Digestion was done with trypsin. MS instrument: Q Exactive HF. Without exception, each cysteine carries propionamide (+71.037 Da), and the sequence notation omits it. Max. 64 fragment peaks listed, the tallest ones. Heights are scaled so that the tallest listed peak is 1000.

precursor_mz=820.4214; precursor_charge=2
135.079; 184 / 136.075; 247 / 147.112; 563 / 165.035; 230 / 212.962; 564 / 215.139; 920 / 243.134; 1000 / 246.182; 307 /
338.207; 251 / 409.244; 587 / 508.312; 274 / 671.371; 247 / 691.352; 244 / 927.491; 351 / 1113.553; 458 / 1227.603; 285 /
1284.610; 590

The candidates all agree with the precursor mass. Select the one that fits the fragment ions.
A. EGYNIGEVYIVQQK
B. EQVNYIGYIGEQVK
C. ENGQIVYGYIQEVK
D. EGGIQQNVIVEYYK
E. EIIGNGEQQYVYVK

E; EIIGNGEQQYVYVK. Ion matches (b and y): 1 for A, 2 for B, 2 for C, 1 for D and 10 for E.

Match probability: 99%
Annotation: 243.134 [b2], 215.139 [a2], 1284.610 [y11], 409.244 [y3], 147.112 [y1], 1113.553 [y9], 927.491 [y7], 246.182 [y2], 1227.603 [y10], 508.312 [y4], 338.207 [b3-H2O], 136.075 [imm. Y], 671.371 [y5]